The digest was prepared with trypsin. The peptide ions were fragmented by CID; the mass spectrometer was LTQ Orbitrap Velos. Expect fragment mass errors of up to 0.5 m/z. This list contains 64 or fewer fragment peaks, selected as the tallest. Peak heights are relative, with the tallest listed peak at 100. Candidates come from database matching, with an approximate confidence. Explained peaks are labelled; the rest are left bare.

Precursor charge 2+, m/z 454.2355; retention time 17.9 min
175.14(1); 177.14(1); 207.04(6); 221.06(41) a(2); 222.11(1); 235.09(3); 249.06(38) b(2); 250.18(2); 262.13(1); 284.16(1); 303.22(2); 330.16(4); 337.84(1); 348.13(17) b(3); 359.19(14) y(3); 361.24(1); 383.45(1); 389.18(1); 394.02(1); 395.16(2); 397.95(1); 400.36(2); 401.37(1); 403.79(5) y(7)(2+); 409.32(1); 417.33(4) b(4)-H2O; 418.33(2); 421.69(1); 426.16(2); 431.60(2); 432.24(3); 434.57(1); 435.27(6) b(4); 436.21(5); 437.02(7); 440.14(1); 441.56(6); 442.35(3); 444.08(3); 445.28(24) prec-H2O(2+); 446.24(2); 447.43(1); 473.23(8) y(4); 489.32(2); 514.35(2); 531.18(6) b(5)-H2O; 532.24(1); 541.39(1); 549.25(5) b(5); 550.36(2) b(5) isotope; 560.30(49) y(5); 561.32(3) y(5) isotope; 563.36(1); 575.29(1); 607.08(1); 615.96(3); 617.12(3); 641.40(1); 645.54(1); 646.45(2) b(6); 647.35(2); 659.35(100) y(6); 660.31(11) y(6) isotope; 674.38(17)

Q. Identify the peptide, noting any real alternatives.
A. TFVSNPSR, probability 0.99

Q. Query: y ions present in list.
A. y3, y4, y5, y6 and y7.

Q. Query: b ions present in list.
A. b2, b3, b4, b5 and b6.